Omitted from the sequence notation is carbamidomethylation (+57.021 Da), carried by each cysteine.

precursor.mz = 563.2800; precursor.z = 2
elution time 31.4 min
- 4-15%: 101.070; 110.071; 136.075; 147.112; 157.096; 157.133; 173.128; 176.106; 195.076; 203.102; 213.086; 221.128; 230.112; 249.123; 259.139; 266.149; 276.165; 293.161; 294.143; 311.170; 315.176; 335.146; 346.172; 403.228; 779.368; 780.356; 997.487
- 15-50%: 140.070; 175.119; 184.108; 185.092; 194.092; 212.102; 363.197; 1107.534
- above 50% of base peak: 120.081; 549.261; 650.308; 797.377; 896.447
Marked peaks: 101.070 a1, 120.081 Imm-F, 175.119 y1, 212.102 b2-H2O, 213.086 b2-NH3, 221.128 int FT-CO, 230.112 b2, 249.123 int FT, 259.139 y2-NH3, 276.165 y2, 311.170 b3-H2O, 346.172 y3-NH3, 363.197 y3, 549.261 y5, 650.308 y6, 779.368 y7-H2O, 780.356 y7-NH3, 797.377 y7, 896.447 y8, 997.487 y9
Putative peptide: QTVFTGESTR (prob. 99%)
PTMs: none | Formula: C47H76N14O18 | Calculated mass: 1124.5462 Da | Precursor error: -0.7 ppm | Explained intensity: 68% | Bond coverage: 8 of 9

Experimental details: Recorded for this sample: material: cell pellet. The proteins were cleaved with trypsin. Instrument for these spectra: Q Exactive.